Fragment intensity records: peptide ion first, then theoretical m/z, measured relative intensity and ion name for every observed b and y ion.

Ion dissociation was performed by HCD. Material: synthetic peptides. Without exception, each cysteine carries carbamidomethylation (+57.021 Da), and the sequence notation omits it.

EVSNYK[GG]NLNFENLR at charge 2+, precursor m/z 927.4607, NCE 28
175.119 130 "y1"
229.118 70 "b2"
288.203 90 "y2"
316.150 30 "b3"
402.246 210 "y3"
430.193 70 "b4"
531.289 240 "y4"
593.257 110 "b5"
631.336 90 "y9^2"
678.357 310 "y5"
712.868 210 "y10^2"
769.889 160 "y11^2"
792.400 659 "y6"
813.405 380 "y12^2"
835.394 90 "b6"
862.939 30 "y13^2"
905.484 430 "y7"
949.437 30 "b7"
1019.527 999 "y8"
1062.521 60 "b8"
1176.564 30 "b9"
1261.665 490 "y9"
1323.633 20 "b10"
1424.728 190 "y10"
1538.771 50 "y11"
1625.803 80 "y12"

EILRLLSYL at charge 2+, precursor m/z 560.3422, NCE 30
132.102 480 "y1"
243.134 320 "b2"
295.165 430 "y2"
382.197 50 "y3"
413.263 110 "b7^2"
512.319 150 "b4"
625.403 110 "b5"
738.487 450 "b6"
764.466 70 "y6"
825.519 999 "b7"
877.551 500 "y7"
988.583 739 "b8"

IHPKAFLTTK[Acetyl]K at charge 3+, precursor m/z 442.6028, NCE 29
147.113 220 "y1"
251.150 819 "b2"
260.160 40 "y4^2"
317.218 260 "y2"
347.705 40 "b6^2"
404.247 50 "b7^2"
418.266 220 "y3"
489.803 170 "y8^2"
519.314 559 "y4"
538.329 999 "y9^2"
547.335 20 "b5"
606.859 80 "y10^2"
632.398 230 "y5"
694.404 20 "b6"
779.466 140 "y6"
850.503 500 "y7"
978.598 80 "y8"

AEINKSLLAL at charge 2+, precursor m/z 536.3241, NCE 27
132.102 999 "y1"
201.087 669 "b2"
203.139 959 "y2"
314.171 100 "b3"
316.223 70 "y3"
378.716 30 "b7^2"
428.214 60 "b4"
435.258 100 "b8^2"
436.284 110 "y8^2"
470.777 70 "b9^2"
643.341 100 "b6"
644.434 80 "y6"
756.425 569 "b7"
758.477 470 "y7"
869.509 929 "b8"
871.561 559 "y8"
940.546 569 "b9"

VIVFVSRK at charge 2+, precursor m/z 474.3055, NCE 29
147.113 70 "y1"
213.160 599 "b2"
312.228 90 "b3"
318.695 50 "y5^2"
368.229 300 "y6^2"
390.246 80 "y3"
424.771 110 "y7^2"
459.297 20 "b4"
489.314 260 "y4"
636.383 599 "y5"
735.451 999 "y6"
848.535 50 "y7"

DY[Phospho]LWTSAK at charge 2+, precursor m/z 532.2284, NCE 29
147.113 160 "y1"
218.150 110 "y2"
305.182 380 "y3"
359.064 999 "b2"
406.230 559 "y4"
472.148 320 "b3"
592.309 689 "y5"
658.227 50 "b4"
705.393 649 "y6"

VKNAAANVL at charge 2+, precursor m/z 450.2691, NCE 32
132.102 729 "y1"
228.171 120 "b2"
231.170 180 "y2"
242.648 30 "b5^2"
335.188 90 "b7^2"
342.214 100 "b3"
484.288 230 "b5"
555.325 400 "b6"
669.368 999 "b7"
768.436 160 "b8"
800.462 40 "y8"

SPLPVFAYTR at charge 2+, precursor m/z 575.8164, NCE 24
185.092 290 "b2"
298.176 430 "b3"
395.229 20 "b4"
427.232 519 "y7^2"
439.230 30 "y3"
483.774 350 "y8^2"
494.297 30 "b5"
510.267 50 "y4"
532.300 50 "y9^2"
641.366 10 "b6"
657.336 120 "y5"
756.404 70 "y6"
853.457 999 "y7"
966.541 90 "y8"

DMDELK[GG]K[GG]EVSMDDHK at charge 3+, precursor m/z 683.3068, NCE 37
147.113 240 "y1"
247.075 569 "b2"
284.172 999 "y2"
362.102 490 "b3"
366.653 30 "y6^2"
399.199 280 "y3"
491.144 200 "b4"
514.226 220 "y4"
601.777 40 "y9^2"
645.266 250 "y5"
722.846 110 "y10^2"
732.298 899 "y6"
831.367 460 "y7"
960.409 400 "y8"
1202.547 280 "y9"

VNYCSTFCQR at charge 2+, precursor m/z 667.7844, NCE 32
175.119 180 "y1"
214.119 699 "b2"
303.178 80 "y2"
377.182 240 "b3"
463.208 220 "y3"
479.697 60 "y7^2"
537.213 30 "b4"
561.229 30 "y8^2"
610.277 280 "y4"
711.324 340 "y5"
798.356 999 "y6"
958.387 879 "y7"
1121.450 609 "y8"
1235.493 40 "y9"

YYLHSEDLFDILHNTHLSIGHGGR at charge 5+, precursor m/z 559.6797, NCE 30
175.119 100 "y1"
213.614 200 "y4^2"
232.140 20 "y2"
242.125 180 "y5^2"
289.162 260 "y3"
298.667 90 "y6^2"
327.134 200 "b2"
342.183 130 "y7^2"
398.725 200 "y8^2"
426.221 230 "y4"
429.222 599 "y12^3"
454.693 130 "b7^2"
466.916 490 "y13^3"
467.254 519 "y9^2"
483.242 809 "y5"
504.611 320 "y14^3"
517.778 90 "y10^2"
542.953 759 "y15^3"
574.800 450 "y11^2"
577.277 160 "b4"
591.976 440 "y16^3"
596.326 340 "y6"
629.671 80 "y17^3"
643.329 939 "y12^2"
668.013 80 "y18^3"
683.358 999 "y7"
699.871 430 "y13^2"
740.038 190 "y20^3"
756.413 140 "y14^2"
785.724 90 "y21^3"
796.442 290 "y8"
813.927 250 "y15^2"
887.461 120 "y16^2"
908.378 539 "b7"
933.501 90 "y9"
1001.516 30 "y18^2"
1021.463 340 "b8"
1034.549 80 "y10"
1148.592 40 "y11"
1283.558 80 "b10"

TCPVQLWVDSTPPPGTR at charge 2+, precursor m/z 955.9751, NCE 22
175.119 30 "y1"
262.086 190 "b2"
333.188 10 "y3"
430.241 40 "y4"
458.207 110 "b4"
527.294 90 "y5"
586.265 100 "b5"
624.346 999 "y6"
699.349 200 "b6"
725.394 80 "y7"
727.375 20 "y13^2"
812.426 100 "y8"
825.436 799 "y15^2"
885.429 120 "b7"
905.451 30 "y16^2"
927.453 290 "y9"
984.497 130 "b8"
1026.521 270 "y10"
1099.524 60 "b9"
1186.556 30 "b10"
1212.601 360 "y11"
1287.604 160 "b11"
1325.685 150 "y12"
1453.743 120 "y13"
1481.709 10 "b13"
1649.865 140 "y15"